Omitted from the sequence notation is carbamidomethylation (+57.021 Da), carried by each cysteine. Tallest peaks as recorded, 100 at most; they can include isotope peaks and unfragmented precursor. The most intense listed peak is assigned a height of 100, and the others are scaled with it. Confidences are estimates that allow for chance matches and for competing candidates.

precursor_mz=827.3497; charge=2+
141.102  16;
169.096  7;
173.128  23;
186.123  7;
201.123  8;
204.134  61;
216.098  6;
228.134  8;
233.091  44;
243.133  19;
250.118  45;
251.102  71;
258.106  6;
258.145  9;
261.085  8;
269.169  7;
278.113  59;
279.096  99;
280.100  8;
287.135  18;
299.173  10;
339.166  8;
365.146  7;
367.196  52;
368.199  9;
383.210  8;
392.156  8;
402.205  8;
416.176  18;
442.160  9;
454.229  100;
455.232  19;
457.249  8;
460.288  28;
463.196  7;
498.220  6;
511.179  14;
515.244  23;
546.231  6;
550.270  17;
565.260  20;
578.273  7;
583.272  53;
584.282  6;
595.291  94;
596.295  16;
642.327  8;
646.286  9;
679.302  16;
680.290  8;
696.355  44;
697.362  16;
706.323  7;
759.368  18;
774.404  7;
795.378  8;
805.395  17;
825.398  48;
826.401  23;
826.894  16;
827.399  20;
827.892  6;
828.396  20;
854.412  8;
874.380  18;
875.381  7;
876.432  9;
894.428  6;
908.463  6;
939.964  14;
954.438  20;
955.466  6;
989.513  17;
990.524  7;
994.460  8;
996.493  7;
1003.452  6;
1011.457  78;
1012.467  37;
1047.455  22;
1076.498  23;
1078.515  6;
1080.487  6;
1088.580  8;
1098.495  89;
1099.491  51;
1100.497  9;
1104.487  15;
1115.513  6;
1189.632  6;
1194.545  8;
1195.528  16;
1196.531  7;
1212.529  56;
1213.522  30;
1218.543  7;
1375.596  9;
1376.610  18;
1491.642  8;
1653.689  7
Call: YDYNSGEELESYKG
Confidence in the match: 0.99
Modifications: none | Chemical formula: C72H100N16O29 | Cleavages seen: 11 of 13 | From protein: Serine-threonine kinase receptor-associated protein (STRAP, Q9Y3F4) | Position in protein: 250-263
Marked peaks: y2-H2O at 186.123; y2 at 204.134; internal EL at 243.133; internal YN-CO at 250.118; a2 at 251.102; b2-H2O at 261.085; internal YN at 278.113; b2 at 279.096; b2 isotope at 280.100; internal YNS at 365.146; y3 at 367.196; y3 isotope at 368.199; b3 at 442.160; y4 at 454.229; y4 isotope at 455.232; y5-H2O at 565.260; y5 at 583.272; y12-H2O 2+ at 679.302; y6 at 696.355; y6 isotope at 697.362; y7 at 825.398; y7 isotope at 826.401; y7 2nd isotope at 827.399; y7 3rd isotope at 828.396; y8 at 954.438; y9 at 1011.457; y9 isotope at 1012.467; y10-H2O at 1080.487; y10 at 1098.495; y10 isotope at 1099.491; y10 2nd isotope at 1100.497; y11 at 1212.529; y11 isotope at 1213.522; y12 at 1375.596; parent at 1653.689

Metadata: Organism of origin: Homo sapiens. Recorded for this sample: strain: U2OS; material: whole cell lysate; method: SILAC (light vs heavy arginine), Q Exactive Top10 DDA. Frag. method: HCD.